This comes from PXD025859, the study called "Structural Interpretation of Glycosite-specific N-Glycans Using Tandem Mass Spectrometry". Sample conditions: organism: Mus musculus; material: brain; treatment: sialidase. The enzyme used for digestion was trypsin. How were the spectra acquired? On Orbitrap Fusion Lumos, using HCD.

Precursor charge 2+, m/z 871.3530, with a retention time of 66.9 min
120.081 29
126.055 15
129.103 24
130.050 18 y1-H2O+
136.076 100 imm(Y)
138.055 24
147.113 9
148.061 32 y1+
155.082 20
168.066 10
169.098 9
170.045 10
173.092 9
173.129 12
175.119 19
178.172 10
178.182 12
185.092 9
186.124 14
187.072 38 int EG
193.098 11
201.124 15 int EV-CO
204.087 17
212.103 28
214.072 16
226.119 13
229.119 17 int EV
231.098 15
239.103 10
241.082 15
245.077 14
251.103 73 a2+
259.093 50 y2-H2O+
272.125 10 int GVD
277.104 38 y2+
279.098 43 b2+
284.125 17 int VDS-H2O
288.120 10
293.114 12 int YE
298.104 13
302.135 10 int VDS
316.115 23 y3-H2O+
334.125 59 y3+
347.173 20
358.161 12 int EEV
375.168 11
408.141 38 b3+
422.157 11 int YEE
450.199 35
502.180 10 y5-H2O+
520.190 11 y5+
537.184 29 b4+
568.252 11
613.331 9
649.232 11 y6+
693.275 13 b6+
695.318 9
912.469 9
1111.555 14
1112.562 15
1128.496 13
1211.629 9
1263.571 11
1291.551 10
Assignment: DYEEVGVDSVEGEGEE
Match confidence: secure, 99%
Mods: none | Chemical formula: C71H104N16O35 | Calculated mass: 1740.6850 Da | Precursor error: +3.7 ppm | Bonds covered: 9 of 15 | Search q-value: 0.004 | Order not fixed by the main ion series: D1-Y2, V5-G6, V7-V10, G12-E13